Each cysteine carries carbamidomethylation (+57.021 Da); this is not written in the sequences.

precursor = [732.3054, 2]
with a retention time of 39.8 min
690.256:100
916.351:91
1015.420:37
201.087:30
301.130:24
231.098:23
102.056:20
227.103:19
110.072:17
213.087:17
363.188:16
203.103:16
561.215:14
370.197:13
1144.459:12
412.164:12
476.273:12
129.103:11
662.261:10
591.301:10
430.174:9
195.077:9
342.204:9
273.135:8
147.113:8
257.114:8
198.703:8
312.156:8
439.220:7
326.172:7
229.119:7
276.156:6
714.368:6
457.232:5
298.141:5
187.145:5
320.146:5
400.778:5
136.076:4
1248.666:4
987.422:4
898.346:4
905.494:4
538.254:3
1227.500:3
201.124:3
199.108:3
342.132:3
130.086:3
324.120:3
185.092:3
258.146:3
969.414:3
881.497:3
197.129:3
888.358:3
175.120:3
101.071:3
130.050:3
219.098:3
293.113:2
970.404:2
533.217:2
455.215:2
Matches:
#1 HYEMEPEVETEA - 99%
Bonds covered: 8 of 11
Measured neutral mass: 1462.596 Da
Order taken from the database: H1-Y2, P6-E7, E11-A12
Fragment ions: 219.098 (y2), 320.146 (y3), 301.130 (b2), 430.174 (b3), 561.215 (b4), 690.256 (b5), 916.351 (b7), 1015.420 (b8), 1144.459 (b9), 201.087 (y2-H2O), 412.164 (b3-H2O), 898.346 (b7-H2O), 1227.500 (b10-H2O), 273.135 (a2), 533.217 (a4), 662.261 (a5), 888.358 (a7), 987.422 (a8), 199.108 (internal EP-CO), 201.124 (internal EV-CO), 203.103 (internal ET-CO), 213.087 (internal ET-H2O), 227.103 (internal EP), 229.119 (internal EV), 231.098 (internal ET), 293.113 (internal YE), 326.172 (internal PEV), 455.215 (internal EPEV), 102.056 (immonium E), 110.072 (immonium H), 136.076 (immonium Y)

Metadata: The analysed material came from Schistosoma mansoni. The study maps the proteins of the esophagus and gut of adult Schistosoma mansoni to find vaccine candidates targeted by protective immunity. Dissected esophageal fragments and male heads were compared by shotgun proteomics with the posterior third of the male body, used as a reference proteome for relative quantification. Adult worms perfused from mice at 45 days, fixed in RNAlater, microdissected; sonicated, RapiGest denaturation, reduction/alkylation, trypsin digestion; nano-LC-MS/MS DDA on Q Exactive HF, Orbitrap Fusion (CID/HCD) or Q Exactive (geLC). Sample conditions: material: esophageal fragment; time: adult, 45 days after mouse infection. The proteins were cleaved with trypsin.